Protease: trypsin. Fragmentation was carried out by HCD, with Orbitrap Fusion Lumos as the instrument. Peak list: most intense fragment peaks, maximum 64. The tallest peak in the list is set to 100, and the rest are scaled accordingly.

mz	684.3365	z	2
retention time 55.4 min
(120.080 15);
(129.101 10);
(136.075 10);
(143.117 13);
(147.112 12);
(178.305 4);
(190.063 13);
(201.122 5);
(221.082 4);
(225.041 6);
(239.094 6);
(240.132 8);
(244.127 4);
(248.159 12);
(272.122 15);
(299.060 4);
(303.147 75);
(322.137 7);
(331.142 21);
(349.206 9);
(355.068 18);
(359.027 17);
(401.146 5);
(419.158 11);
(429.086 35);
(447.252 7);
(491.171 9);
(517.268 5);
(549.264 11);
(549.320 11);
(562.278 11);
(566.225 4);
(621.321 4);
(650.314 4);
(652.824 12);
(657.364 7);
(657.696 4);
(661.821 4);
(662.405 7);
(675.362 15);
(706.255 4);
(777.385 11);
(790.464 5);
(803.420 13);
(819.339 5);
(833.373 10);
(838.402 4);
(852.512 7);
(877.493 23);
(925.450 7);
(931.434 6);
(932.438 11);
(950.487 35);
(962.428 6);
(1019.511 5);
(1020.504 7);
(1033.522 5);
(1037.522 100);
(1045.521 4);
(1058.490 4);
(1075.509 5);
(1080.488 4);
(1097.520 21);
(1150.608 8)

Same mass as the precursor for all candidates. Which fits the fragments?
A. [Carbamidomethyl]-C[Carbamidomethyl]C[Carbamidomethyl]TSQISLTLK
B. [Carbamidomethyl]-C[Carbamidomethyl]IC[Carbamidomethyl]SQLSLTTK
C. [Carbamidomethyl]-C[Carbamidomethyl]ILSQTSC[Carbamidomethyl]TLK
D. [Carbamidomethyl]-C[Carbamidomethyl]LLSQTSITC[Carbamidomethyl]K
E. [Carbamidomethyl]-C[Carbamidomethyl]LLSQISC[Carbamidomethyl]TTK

B - [Carbamidomethyl]-C[Carbamidomethyl]IC[Carbamidomethyl]SQLSLTTK. Looking at matched b and y ions, we get 2 for A, 13 for B, 4 for C, 4 for D and 6 for E.

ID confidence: good
Annotated peaks: 129.101 -> y1-H2O, 147.112 -> y1, 190.063 -> a1, 201.122 -> internal-LS, 248.159 -> y2, 303.147 -> a2, 331.142 -> b2, 349.206 -> y3, 491.171 -> b3, 549.320 -> y5, 662.405 -> y6, 706.255 -> b5, 790.464 -> y7, 819.339 -> b6, 877.493 -> y8, 1019.511 -> y9-H2O, 1020.504 -> y9-NH3, 1037.522 -> y9, 1150.608 -> y10